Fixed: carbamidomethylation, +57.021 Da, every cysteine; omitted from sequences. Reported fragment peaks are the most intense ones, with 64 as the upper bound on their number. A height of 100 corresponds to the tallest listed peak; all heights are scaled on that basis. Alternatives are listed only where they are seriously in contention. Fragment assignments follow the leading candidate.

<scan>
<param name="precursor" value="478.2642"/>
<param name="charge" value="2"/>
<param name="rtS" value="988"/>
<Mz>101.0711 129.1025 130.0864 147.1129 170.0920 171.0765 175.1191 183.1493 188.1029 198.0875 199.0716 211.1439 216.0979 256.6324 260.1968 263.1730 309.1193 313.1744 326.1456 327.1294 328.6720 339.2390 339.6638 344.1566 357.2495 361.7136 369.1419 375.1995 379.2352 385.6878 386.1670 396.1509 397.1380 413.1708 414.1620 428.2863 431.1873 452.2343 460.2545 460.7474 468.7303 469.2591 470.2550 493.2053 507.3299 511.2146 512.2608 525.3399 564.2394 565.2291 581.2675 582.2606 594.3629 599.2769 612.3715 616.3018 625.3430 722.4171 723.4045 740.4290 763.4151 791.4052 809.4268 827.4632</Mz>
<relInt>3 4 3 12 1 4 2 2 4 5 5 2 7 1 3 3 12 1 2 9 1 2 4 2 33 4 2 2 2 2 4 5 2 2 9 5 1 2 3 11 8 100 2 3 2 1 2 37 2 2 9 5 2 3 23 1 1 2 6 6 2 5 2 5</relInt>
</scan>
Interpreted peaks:
- a1, 101.0711
- y1-H2O, 129.1025
- y1-NH3, 130.0864
- y1, 147.1129
- internal PI-CO, 183.1493
- a2, 188.1029
- b2-H2O, 198.0875
- b2-NH3, 199.0716
- internal PI, 211.1439
- b2, 216.0979
- y2, 260.1968
- y5^2, 263.1730
- b3-H2O, 326.1456
- b3-NH3, 327.1294
- y3-H2O, 339.2390
- b3, 344.1566
- y3, 357.2495
- y7-H2O^2, 361.7136
- internal PAPI, 379.2352
- b4-NH3, 414.1620
- y4, 428.2863
- b4, 431.1873
- prec-H2O^2, 469.2591
- b5-NH3, 511.2146
- y5, 525.3399
- b6-H2O, 581.2675
- y6-H2O, 594.3629
- b6, 599.2769
- y6, 612.3715
- y7-H2O, 722.4171
- y7-NH3, 723.4045
- y7, 740.4290
- b8-H2O, 791.4052
- y8, 827.4632
Plausible peptides:
1) QSQSPAPIK (99%)
Mods: none; Formula: C41H70N12O14; Error: +0.4 ppm; Intensity explained: 78%; Bond coverage: 8 of 8; Residues the ladder does not order: none

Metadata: The fragmentation method was HCD. Material: synthetic peptides.